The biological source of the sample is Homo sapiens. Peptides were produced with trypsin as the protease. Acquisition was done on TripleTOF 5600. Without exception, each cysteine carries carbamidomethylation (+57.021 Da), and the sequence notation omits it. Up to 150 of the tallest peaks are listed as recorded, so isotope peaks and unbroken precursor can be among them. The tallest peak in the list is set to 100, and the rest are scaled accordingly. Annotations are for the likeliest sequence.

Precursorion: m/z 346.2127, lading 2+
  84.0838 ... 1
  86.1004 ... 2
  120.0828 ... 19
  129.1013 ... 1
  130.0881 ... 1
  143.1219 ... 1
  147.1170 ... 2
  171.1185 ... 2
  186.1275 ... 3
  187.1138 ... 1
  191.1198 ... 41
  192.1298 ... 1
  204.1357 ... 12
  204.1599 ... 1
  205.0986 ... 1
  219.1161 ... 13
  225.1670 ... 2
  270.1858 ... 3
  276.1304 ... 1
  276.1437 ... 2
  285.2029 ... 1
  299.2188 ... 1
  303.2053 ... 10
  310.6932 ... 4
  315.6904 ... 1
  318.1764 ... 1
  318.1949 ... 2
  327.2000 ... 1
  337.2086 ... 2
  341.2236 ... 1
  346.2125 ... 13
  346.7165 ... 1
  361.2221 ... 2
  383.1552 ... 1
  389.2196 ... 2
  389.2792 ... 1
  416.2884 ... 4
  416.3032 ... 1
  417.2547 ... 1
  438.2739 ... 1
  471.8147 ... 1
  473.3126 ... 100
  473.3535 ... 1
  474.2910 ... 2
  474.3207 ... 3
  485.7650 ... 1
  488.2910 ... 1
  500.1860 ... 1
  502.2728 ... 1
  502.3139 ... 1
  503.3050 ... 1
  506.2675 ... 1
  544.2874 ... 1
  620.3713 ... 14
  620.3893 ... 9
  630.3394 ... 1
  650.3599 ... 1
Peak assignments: 120.0828 imm F; 129.1013 y1-H2O; 130.0881 y1-NH3; 191.1198 a2; 204.1357 y2; 205.0986 internal-FG; 219.1161 b2; 276.1304 b3; 303.2053 y3; 310.6932 y6++; 337.2086 prec-H2O++; 346.2125 prec++; 346.7165 prec++ isotope; 389.2196 b4; 416.2884 y4; 417.2547 internal-FGLV; 473.3126 y5; 474.3207 y5 isotope; 488.2910 b5; 620.3713 y6
Shortlist:
  AFGLVGK | 99%
Modified residues: none
Chemical formula: C33H54N8O8
Theoretical neutral mass: 690.4065 Da
Precursor error: +6.3 ppm
Intensity explained: 83%
Cleavages seen: 5 of 6
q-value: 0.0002
Protein: Sodium-coupled neutral amino acid symporter 2 (SLC38A2, Q96QD8)
Location: 141-147
Taxon: Homo sapiens